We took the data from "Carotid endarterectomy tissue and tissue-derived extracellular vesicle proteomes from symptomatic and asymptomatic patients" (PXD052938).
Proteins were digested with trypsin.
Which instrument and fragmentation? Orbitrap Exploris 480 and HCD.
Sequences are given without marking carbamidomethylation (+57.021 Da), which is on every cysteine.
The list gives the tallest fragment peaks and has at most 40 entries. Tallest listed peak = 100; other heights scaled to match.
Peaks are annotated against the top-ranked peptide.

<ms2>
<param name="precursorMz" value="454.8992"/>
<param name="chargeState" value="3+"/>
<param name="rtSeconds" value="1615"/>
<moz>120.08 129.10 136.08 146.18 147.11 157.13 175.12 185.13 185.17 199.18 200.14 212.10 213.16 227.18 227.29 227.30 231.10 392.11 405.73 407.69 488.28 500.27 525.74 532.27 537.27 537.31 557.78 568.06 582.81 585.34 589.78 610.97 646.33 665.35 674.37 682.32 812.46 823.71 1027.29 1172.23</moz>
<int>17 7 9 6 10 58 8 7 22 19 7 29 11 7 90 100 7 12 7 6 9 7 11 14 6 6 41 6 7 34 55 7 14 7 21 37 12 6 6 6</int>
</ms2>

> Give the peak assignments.
147.11 y1 +K; 537.31 y4 +AYR; 674.37 y5 +H; 532.27 y8^2 +M(ox)EI; 589.78 y9^2 +D; 646.33 y10^2 +L; 185.13 b2 +AL; 129.10 y1-H2O; 500.27 y8-CH4SO^2; 557.78 y9-CH4SO^2; 157.13 a2; 392.11 internal-DM(ox)E; 136.08 imm Y

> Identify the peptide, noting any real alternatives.
ALDM(ox)EIHAYRK
Confidence: very strong

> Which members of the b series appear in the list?
b2.

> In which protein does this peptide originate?
Prelamin-A/C (LMNA, P02545), residues 368 to 378.

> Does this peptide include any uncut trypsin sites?
It contains 1, located after R10.

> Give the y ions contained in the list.
y1, y4, y5, y8, y9 and y10.